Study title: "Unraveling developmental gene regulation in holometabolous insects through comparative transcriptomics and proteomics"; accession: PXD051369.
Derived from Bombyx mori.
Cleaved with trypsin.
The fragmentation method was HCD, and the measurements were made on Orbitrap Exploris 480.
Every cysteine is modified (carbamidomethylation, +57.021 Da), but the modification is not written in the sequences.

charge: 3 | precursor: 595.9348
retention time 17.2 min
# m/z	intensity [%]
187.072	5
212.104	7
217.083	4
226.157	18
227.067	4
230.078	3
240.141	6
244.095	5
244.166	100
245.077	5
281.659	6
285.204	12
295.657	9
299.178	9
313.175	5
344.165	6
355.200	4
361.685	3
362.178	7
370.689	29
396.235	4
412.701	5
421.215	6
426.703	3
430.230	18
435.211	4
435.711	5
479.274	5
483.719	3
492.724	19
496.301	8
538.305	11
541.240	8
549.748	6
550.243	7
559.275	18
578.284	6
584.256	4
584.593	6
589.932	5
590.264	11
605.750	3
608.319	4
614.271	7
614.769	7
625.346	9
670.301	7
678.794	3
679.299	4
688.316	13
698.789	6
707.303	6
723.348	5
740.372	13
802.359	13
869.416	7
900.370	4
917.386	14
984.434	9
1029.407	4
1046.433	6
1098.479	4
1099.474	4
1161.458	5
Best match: RKPNEDEDNEEGEPK - 99%
Calculated monoisotopic mass: 1784.7813 Da | Backbone bonds with an ion: 11 of 14 | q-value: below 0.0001 | Taxon: Bombyx mori | Stretches of unproven order: R1-K2, P3-N4, P14-K15
Assignments: {"y2 +PK": 244.166, "y4 +GE": 430.230, "y5 +E": 559.275, "y6 +E": 688.316, "y7 +N": 802.359, "y8 +D": 917.386, "y9 +E": 1046.433, "y10 +D": 1161.458, "b2 +RK": 285.204, "b4 +PN": 496.301, "b5 +E": 625.346, "b5^2": 313.175, "b6 +D": 740.372, "b6^2": 370.689, "b7 +E": 869.416, "b7^2": 435.211, "b8 +D": 984.434, "b8^2": 492.724, "b9 +N": 1098.479, "b9^2": 549.748, "b10^2 +E": 614.271, "b11^2 +E": 678.794, "b12^2 +G": 707.303, "y2-H2O": 226.157, "y3-H2O": 355.200, "y6-H2O": 670.301, "y8-NH3": 900.370, "y9-NH3": 1029.407, "b4-NH3": 479.274, "b4-NH3^2": 240.141, "b5-NH3": 608.319, "b6-NH3": 723.348, "b6-H2O^2": 361.685, "b6-NH3^2": 362.178, "b7-NH3^2": 426.703, "b8-H2O^2": 483.719, "b9-NH3^2": 541.240, "b10-NH3^2": 605.750, "b12-NH3^2": 698.789, "precursor-H2O^3": 589.932, "precursor-NH3^3": 590.264, "int EG": 187.072, "int PN": 212.104, "int ED-CO": 217.083, "int ED-H2O": 227.067, "int DN": 230.078, "int NE": 244.095, "int ED": 245.077, "b10^2 13C": 614.769, "b11^2 13C": 679.299, "b9 13C": 1099.474}